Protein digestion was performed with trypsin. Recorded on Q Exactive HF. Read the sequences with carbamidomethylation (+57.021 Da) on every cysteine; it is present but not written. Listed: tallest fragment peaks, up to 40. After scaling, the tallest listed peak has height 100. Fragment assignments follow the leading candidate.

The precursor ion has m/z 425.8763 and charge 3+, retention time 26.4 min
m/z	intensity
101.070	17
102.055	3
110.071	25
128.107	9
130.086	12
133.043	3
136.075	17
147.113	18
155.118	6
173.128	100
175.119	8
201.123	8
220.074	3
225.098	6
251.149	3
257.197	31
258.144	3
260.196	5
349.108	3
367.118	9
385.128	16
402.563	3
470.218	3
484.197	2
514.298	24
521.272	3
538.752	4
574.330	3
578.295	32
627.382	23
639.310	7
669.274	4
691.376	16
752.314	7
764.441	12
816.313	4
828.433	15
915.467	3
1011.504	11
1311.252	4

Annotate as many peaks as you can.
y1: 147.113
y2: 260.196
y4: 521.272
y5: 578.295
y6: 691.376
y7: 828.433
y8: 915.467
b2: 201.123
y1-NH3: 130.086
y5-CH4SO: 514.298
y6-CH4SO: 627.382
y7-CH4SO: 764.441
y9-CH4SO: 1011.504
a2: 173.128
int. SH: 225.098
int. HI: 251.149
int. CSH-H2O: 367.118
int. CSH: 385.128
int. VCSH: 484.197
H immonium: 110.071
C(cam) immonium: 133.043

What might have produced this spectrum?
TVCSHIGNM(ox)IK
Confidence: 99%

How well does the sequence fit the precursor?
The error is -3.2 ppm, given a calculated m/z of 425.8777.